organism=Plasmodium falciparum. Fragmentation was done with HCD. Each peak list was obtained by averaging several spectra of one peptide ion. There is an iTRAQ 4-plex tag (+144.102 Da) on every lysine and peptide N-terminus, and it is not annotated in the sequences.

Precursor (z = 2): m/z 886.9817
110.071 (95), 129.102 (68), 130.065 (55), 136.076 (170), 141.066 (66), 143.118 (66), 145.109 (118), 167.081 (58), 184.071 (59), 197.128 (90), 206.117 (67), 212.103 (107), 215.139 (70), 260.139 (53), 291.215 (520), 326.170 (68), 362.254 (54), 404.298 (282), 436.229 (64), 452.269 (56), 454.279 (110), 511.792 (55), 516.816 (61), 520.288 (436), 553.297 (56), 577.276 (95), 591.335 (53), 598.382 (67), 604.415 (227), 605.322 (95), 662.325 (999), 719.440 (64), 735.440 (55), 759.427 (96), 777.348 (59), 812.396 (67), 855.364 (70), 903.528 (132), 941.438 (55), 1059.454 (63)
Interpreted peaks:
  291.215 y1 +K
  404.298 y2 +I
  604.415 y4 +SI
  719.440 y5 +D
  520.288 b3 +LFD
  812.396 b5 +YE
  941.438 b6 +E
  136.076 Y immonium
  145.109 whole tag
Candidate: LFDYEEIDSIIK (confidence 0.99)
Molecular formula: C77[13C]6H129N15[15N]2O25; Theoretical neutral mass: 1771.9488 Da; Bonds covered: 7 of 11; Stretches of unproven order: L1-D3, Y4-E5, S9-I10